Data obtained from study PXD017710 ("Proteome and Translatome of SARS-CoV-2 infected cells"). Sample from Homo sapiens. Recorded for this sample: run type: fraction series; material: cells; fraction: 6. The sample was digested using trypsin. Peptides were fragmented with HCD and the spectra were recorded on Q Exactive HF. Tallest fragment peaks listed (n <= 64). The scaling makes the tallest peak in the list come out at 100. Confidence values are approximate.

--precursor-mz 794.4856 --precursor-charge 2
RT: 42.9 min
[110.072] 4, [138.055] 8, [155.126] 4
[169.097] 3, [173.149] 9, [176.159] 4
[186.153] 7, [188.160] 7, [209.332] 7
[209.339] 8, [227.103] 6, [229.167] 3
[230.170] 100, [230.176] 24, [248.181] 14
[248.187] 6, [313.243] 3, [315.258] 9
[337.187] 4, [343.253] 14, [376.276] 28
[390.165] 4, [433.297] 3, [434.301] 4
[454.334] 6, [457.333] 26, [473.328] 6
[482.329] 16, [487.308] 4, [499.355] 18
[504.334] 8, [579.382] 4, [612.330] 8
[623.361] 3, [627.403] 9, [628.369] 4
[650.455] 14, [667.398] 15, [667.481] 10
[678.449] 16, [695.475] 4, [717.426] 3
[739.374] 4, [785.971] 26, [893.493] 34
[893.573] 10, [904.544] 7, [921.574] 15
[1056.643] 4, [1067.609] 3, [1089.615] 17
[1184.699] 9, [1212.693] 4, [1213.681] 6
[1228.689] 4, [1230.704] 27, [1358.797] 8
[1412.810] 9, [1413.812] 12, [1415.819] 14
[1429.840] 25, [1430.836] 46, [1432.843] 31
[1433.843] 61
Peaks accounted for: [(230.17, "cleaved tag"), (315.26, "a1"), (343.25, "b1"), (376.28, "y1"), (390.17, "internal-PEY"), (482.33, "b2-NH3"), (487.31, "y2-NH3"), (499.36, "b2"), (504.33, "y2"), (579.38, "b3-NH3"), (623.36, "y8^2"), (667.40, "y3"), (667.48, "a4"), (678.45, "b4-NH3"), (695.48, "b4"), (785.97, "prec-NH3^2"), (893.49, "y5"), (893.57, "a6"), (904.54, "b6-NH3"), (921.57, "b6"), (1067.61, "b7-NH3"), (1089.62, "y7"), (1184.70, "a8"), (1212.69, "b8"), (1228.69, "y8-NH3")]
Top candidate: (tmt)-IRPVPEYQK(tmt)
Match probability: 0.99
Modified residues: a TMT 6/10/11-plex tag on the N-terminus and a TMT 6/10/11-plex tag on K9; Chemical formula: C68[13C]8H124N16[15N]2O18; Monoisotopic mass: 1586.9550 Da; Error: +1.0 ppm; Backbone bonds with an ion: 6 of 8; From protein: Alkyldihydroxyacetonephosphate synthase, peroxisomal (AGPS, O00116); Protein positions: 381-389; Protein's organism: Homo sapiens; Measured neutral mass: 1586.957 Da; Residues whose order the peaks leave open: P3-V4, P5-E6